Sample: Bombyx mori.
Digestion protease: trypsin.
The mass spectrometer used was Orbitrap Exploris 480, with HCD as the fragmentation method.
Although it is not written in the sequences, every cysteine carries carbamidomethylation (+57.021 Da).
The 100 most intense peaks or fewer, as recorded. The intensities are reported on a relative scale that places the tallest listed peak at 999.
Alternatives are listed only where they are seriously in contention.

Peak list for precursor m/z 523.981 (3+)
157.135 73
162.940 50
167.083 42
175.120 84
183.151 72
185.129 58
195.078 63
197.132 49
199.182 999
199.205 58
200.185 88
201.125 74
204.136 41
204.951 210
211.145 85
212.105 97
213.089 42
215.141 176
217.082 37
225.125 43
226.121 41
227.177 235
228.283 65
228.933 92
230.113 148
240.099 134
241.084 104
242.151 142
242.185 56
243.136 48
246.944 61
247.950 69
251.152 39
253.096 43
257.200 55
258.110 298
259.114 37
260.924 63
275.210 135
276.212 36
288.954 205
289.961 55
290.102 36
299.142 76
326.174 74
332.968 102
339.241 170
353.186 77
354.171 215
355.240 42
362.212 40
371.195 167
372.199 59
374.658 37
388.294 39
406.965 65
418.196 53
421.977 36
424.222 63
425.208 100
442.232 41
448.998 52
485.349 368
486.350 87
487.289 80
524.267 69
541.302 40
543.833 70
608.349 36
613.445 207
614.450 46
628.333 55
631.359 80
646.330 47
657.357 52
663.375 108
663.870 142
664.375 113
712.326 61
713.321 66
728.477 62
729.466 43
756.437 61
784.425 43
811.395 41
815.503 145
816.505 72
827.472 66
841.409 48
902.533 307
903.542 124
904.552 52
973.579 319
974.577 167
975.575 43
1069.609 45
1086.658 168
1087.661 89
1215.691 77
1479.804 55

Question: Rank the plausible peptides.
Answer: LLQELASSDKPLKK 0.99

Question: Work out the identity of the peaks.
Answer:
199.182: a2
200.185: a2 iso1
227.177: b2
257.200: y2-H2O
275.210: y2
276.212: y2 iso1
290.102: SSD internal
339.241: KPL internal
353.186: LQE-H2O internal
355.240: b3
371.195: LQE internal
372.199: LQE internal iso1
388.294: y3
418.196: SSDK internal
442.232: QELA internal
485.349: y4
486.350: y4 iso1
487.289: y9 2+
543.833: y10 2+
608.349: y11 2+
613.445: y5
614.450: y5 iso1
663.375: y12-H2O 2+
663.870: y12-NH3 2+
664.375: y12-NH3 2+ iso1
728.477: y6
815.503: y7
816.505: y7 iso1
902.533: y8
903.542: y8 iso1
904.552: y8 iso2
973.579: y9
974.577: y9 iso1
975.575: y9 iso2
1086.658: y10
1087.661: y10 iso1
1215.691: y11

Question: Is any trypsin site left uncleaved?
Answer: 1; cleavage was missed after K13.

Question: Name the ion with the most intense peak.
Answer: That's a2 at m/z 199.182, in other words the first 2 residues (LL), charge 1+, minus CO.

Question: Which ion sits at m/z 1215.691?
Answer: Assignment for m/z 1215.691: y11, i.e. the last 11 residues (ELASSDKPLKK), charge 1+.

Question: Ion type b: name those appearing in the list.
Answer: b2 and b3.